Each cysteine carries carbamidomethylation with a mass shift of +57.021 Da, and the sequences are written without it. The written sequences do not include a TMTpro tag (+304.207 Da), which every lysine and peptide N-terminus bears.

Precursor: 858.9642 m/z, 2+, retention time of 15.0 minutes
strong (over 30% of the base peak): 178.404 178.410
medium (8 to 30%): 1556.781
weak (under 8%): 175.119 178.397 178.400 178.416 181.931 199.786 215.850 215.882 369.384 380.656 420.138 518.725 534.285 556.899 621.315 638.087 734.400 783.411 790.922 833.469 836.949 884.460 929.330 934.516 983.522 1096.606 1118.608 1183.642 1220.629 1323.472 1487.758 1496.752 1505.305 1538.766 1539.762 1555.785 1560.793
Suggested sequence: NDSLVTPSPQQAR
Certainty: 99%
Monoisotopic mass: 1715.9127 Da
Precursor mass error: +0.7 ppm
Share of listed intensity explained: 16%
Cleavages seen: 7 of 12
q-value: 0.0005
Precursor neutral mass: 1715.914 Da
Residues the ladder does not order: N1-D2, P7-S8, P9-A12
Labelled peaks:
- 175.12: y1
- 534.29: b2
- 621.32: b3
- 734.40: b4
- 783.41: y7
- 833.47: b5
- 884.46: y8
- 934.52: b6
- 983.52: y9
- 1096.61: y10
- 1118.61: b8
- 1183.64: y11

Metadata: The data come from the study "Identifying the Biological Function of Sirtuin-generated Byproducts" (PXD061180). Biological source: Homo sapiens. Sample conditions: strain: HCT116; material: cell lysate; extract: soluble fraction after 48-58 °C heat gradient; multiplexed treatments: water control, O-acetyl-ADP-ribose, ADP-ribose, nicotinamide, NAD, AMP (1 mM each). The digest was prepared with trypsin. MS/MS on Orbitrap Fusion Lumos, fragmentation by HCD.